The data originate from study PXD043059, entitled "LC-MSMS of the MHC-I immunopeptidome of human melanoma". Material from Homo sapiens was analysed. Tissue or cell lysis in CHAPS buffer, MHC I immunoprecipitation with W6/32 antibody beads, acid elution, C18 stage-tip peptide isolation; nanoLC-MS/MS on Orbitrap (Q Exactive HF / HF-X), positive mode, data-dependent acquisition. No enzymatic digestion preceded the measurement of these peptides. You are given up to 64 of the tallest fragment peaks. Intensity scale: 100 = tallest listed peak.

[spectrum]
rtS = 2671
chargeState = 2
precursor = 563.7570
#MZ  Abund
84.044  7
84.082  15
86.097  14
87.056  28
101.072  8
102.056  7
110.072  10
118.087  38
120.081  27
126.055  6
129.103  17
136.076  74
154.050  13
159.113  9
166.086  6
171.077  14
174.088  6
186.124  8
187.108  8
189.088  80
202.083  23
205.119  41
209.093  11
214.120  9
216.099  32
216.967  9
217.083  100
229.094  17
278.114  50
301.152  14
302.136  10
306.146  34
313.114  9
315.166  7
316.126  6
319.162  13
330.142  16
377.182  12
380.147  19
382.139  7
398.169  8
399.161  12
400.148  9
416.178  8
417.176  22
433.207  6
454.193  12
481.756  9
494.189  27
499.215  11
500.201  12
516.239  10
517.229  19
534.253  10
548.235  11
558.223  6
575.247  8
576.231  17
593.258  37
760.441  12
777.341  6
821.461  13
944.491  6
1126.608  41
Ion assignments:
- 217.083: b(2)
- 189.088: a(2)
- 136.076: immonium Y
- 278.114: int(YN)
- 205.119: y(2)
- 118.087: y(1)
- 593.258: b(5)
- 216.099: int(TN)
- 87.056: immonium N
- 494.189: b(4)
- 202.083: int(NS)
- 417.176: int(TNNS)
- 517.229: y(5)-NH3
- 380.147: b(3)
- 576.231: b(5)-NH3
- 229.094: int(NN)
- 330.142: int(TNN)
- 301.152: y(3)-H2O
- 319.162: y(3)
- 377.182: int(YNV)
- 516.239: y(5)-H2O
- 534.253: y(5)
- 302.136: y(3)-NH3
- 214.120: int(NV)
- 187.108: y(2)-H2O
- 416.178: y(4)-NH3
- 186.124: int(NV-CO)
- 575.247: b(5)-H2O
- 315.166: int(NVT)
- 102.056: immonium E
- 84.044: immonium E-H2O
- 433.207: y(4)
- 316.126: int(NNS)
- 174.088: int(NS-CO)
ID: SEYNVTNNSV
How sure: confident
Backbone bonds with an ion: 8 of 9
Taxon: Homo sapiens
Stretches of unproven order: S1-E2